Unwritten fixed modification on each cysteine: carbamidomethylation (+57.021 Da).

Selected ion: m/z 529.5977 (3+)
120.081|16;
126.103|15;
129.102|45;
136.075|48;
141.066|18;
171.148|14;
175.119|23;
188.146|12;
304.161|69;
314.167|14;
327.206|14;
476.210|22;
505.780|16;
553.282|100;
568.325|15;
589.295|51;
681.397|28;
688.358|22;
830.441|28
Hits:
1) GGAAASDVQAAVIGDER	probable, 90%
Intensity explained: 38%; Backbone bonds with an ion: 6 of 16; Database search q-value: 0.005; Protein: Uncharacterized protein (CHLRE_08g360100v5, A8JGG5); Residues: 344-360; Observed mass: 1585.771 Da
Labelled peaks: 304.161 y_2; 589.295 y_5; 830.441 y_8; 175.119 y_1; 688.358 y_6; 476.210 y_4

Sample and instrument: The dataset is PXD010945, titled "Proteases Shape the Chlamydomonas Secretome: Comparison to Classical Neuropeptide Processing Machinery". Sample source (organism): Chlamydomonas reinhardtii. Sample conditions: material: soluble secretome of mating gametes; extract: SDS-PAGE gel slice, tryptic digest. The proteins underwent trypsin digestion. Analysis was carried out on Orbitrap Fusion.